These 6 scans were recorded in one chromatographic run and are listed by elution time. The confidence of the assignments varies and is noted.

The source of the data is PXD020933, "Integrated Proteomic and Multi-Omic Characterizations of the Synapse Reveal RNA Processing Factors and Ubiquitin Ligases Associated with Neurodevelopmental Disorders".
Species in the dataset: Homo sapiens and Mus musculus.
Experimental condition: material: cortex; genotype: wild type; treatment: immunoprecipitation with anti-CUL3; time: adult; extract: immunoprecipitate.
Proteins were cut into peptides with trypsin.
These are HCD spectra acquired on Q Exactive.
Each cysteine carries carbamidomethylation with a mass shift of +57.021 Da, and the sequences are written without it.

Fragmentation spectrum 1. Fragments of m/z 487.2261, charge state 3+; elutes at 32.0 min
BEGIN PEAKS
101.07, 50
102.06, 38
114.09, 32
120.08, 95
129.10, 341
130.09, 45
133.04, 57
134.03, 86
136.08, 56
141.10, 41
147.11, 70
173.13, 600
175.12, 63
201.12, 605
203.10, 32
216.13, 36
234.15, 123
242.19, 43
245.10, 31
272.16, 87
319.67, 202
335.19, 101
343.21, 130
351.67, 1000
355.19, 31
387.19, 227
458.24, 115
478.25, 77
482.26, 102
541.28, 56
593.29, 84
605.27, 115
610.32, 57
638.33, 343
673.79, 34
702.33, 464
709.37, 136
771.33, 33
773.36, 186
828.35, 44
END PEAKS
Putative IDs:
- LKTECGCQ[+0.9840]FTSK (0.75)
Measured neutral mass: 1458.656 Da
Peak assignments:
147.11	y1 +K
234.15	y2 +S
335.19	y3 +T
482.26	y4 +F
771.33	y6 +CQ[+0.9840]
828.35	y7 +G
673.79	y11^2+
242.19	b2 +LK
129.10	y1-H2O
130.09	y1-NH3
216.13	y2-H2O
593.29	y5-H2O
102.06	imm(E)
120.08	imm(F)
133.04	imm(C(cam))

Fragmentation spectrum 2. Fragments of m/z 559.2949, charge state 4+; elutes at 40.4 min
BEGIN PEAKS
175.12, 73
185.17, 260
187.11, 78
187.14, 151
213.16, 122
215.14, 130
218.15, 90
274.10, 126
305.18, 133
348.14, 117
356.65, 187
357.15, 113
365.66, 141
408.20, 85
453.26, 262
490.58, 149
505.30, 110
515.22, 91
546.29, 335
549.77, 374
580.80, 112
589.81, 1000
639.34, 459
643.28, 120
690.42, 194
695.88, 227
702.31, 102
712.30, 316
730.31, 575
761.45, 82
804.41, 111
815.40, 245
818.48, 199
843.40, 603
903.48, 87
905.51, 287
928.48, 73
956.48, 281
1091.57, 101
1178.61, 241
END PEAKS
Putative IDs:
- DERNQSIIVSGESGAGKTVSAK at M+1 (0.99)
Elemental formula: C91H157N29O36
Matched intensity: 84%
Measured neutral mass: 2233.150 Da (M+1 peak)
Peak assignments:
218.15	y2 +AK
305.18	y3 +S
505.30	y5 +TV
690.42	y7 +GK
761.45	y8 +A
818.48	y9 +G
905.51	y10 +S
453.26	y10^2+
1091.57	y12 +GE
546.29	y12^2+
1178.61	y13 +S
589.81	y13^2+
639.34	y14^2+ +V
695.88	y15^2+ +I
515.22	b4
643.28	b5 +Q
730.31	b6 +S
365.66	b6^2+
843.40	b7 +I
956.48	b8 +I
580.80	y13-H2O^2+
712.30	b6-H2O
356.65	b6-H2O^2+
357.15	b6-NH3^2+
815.40	a7
928.48	a8
185.17	IV-CO internal
187.11	VS internal
213.16	IV internal
274.10	SGE internal

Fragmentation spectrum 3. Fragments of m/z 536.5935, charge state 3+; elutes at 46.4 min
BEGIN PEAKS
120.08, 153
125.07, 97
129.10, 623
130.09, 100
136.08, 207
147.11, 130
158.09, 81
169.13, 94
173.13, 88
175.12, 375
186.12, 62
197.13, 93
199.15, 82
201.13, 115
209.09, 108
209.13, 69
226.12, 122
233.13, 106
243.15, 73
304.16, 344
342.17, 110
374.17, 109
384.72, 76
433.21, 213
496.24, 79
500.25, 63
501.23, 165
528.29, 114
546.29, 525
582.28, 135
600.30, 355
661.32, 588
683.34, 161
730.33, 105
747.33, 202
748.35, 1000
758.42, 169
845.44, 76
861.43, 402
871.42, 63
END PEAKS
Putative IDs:
- NKQ[+0.9840]EVM[+15.9949]ISDLEER (0.85)
- N[+0.9840]KQEVM[+15.9949]ISDLEER (0.10)
These differ only in where the modification sits.
Elemental formula: C65H110N18O27S
Matched intensity: 65%
Measured neutral mass: 1606.759 Da
Peak assignments for the leading candidate:
175.12	y1 +R
304.16	y2 +E
433.21	y3 +E
546.29	y4 +L
661.32	y5 +D
748.35	y6 +S
861.43	y7 +I
243.15	b2 +NK
501.23	b4 +Q[+0.9840]E
600.30	b5 +V
747.33	b6 +M[+15.9949]
374.17	b6^2+
158.09	y1-NH3
226.12	b2-NH3
582.28	b5-H2O
683.34	b6-CH4SO
173.13	IS-CO internal
201.13	IS internal

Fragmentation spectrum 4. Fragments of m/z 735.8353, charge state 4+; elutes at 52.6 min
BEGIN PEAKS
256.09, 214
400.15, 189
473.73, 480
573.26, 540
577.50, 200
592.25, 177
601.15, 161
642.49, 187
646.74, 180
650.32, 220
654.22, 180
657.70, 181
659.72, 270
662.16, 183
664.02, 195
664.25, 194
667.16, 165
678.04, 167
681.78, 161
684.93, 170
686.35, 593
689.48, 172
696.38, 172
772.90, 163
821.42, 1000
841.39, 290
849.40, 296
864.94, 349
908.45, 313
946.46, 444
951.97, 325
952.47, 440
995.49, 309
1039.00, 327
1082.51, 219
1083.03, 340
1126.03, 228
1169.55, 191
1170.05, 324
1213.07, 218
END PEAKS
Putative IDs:
- ASDSGPSSSSSSSSSPPRTPFPYITCHR at M+1 (0.99)
Elemental formula: C122H187N37O46S
Matched intensity: 69%
Measured neutral mass: 2939.312 Da (M+1 peak)
Peak assignments:
573.26	y4
686.35	y5 +I
849.40	y6 +Y
946.46	y7 +P
473.73	y7^2+
772.90	y12^2+
821.42	y13^2+ +P
864.94	y14^2+ +S
908.45	y15^2+ +S
951.97	y16^2+ +S
995.49	y17^2+ +S
1039.00	y18^2+ +S
1082.51	y19^2+ +S
1126.03	y20^2+ +S
1169.55	y21^2+ +S
1213.07	y22^2+ +S
841.39	y23^3+ +P
256.09	b3-H2O
400.15	b5-H2O
696.38	PPRTPF internal
952.47	y16^2+ isotope
1170.05	y21^2+ isotope

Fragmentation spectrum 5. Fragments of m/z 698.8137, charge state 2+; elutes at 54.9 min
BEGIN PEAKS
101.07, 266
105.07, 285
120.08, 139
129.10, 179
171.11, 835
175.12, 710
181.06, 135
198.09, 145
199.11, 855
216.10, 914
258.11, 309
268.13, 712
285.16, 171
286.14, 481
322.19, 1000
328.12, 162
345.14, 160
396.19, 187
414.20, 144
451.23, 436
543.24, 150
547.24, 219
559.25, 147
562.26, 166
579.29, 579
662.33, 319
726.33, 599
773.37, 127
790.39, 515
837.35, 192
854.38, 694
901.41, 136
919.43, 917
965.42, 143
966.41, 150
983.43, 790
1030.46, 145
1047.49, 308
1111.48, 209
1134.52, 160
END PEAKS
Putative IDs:
- [+27.9949]-GISQEQM[+15.9949]QEFR (0.90)
Elemental formula: C57H89N17O22S
Matched intensity: 90%
Measured neutral mass: 1395.613 Da
Peak assignments:
175.12	y1 +R
322.19	y2 +F
451.23	y3 +E
579.29	y4 +Q
726.33	y5 +M[+15.9949]
854.38	y6 +Q
983.43	y7 +E
1111.48	y8 +Q
199.11	b2 +[+27.9949]-GI
286.14	b3 +S
414.20	b4 +Q
543.24	b5 +E
562.26	y4-NH3
662.33	y5-CH4SO
790.39	y6-CH4SO
837.35	y6-NH3
919.43	y7-CH4SO
965.42	y7-H2O
966.41	y7-NH3
1047.49	y8-CH4SO
547.24	y8-H2O^2+
1134.52	y9-CH4SO
268.13	b3-H2O
396.19	b4-H2O
171.11	a2
198.09	SQ-H2O internal
216.10	SQ internal
258.11	QE internal
345.14	SQE internal
101.07	imm(Q)
120.08	imm(F)

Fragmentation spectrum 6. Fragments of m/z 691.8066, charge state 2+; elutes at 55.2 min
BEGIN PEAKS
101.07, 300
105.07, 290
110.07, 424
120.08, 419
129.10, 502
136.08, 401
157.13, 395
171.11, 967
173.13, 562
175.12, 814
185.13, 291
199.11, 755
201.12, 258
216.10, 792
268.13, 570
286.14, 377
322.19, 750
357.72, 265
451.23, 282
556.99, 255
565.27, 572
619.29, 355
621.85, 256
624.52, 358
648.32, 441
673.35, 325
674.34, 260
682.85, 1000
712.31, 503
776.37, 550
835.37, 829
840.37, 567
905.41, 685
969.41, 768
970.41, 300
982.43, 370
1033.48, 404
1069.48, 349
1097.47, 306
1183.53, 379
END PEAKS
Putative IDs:
- [+27.9949]-GISQEQM[+15.9949]NEFR (0.80)
- GIS[+27.9949]QEQM[+15.9949]NEFR (0.05)
These differ only in where the modification sits.
Measured neutral mass: 1381.599 Da
Peak assignments for the leading candidate:
175.12	y1 +R
322.19	y2 +F
451.23	y3 +E
565.27	y4 +N
712.31	y5 +M[+15.9949]
840.37	y6 +Q
969.41	y7 +E
1097.47	y8 +Q
199.11	b2 +[+27.9949]-GI
286.14	b3 +S
776.37	y6-CH4SO
905.41	y7-CH4SO
268.13	b3-H2O
171.11	a2
101.07	imm(Q)
120.08	imm(F)